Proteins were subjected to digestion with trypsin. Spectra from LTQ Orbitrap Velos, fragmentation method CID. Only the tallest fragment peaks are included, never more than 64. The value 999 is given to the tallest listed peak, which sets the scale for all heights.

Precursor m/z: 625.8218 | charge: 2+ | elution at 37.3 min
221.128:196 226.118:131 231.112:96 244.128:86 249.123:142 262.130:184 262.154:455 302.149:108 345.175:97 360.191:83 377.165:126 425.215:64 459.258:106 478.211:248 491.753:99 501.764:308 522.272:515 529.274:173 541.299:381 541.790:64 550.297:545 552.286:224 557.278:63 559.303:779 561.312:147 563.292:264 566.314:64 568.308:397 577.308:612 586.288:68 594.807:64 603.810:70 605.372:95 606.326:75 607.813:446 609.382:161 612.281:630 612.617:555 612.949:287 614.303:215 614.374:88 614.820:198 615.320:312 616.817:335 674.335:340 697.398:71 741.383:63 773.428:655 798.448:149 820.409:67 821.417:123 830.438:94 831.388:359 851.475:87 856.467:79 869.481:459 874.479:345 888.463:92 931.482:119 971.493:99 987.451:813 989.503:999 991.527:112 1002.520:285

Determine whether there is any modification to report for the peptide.
No modification to report.

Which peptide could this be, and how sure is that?
  FTATRPVTDKD, 99%

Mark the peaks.
b9 at 989.503; b10^2 at 559.303; b7 at 773.428; b5 at 577.308; b10-H2O^2 at 550.297; internal PVTDK at 541.299; b8 at 874.479; y6 at 674.335; precursor-H2O^2 at 616.817; y9^2 at 501.764; y9 at 1002.520; y4 at 478.211; y10^2 at 552.286; a2 at 221.128; b2 at 249.123; y3 at 377.165; y8 at 931.482; b3-H2O at 302.149; b9-H2O at 971.493; internal TDK at 345.175; b2-H2O at 231.112; y7 at 830.438; y2-H2O at 244.128; b8-H2O at 856.467

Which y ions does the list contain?
y3, y4, y6, y7, y8, y9 and y10.

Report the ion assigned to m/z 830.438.
It is y7 at m/z 830.438: the last 7 residues (RPVTDKD), charge 1+.

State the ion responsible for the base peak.
m/z 989.503 is due to b9, that is, the first 9 residues (FTATRPVTD), charge 1+.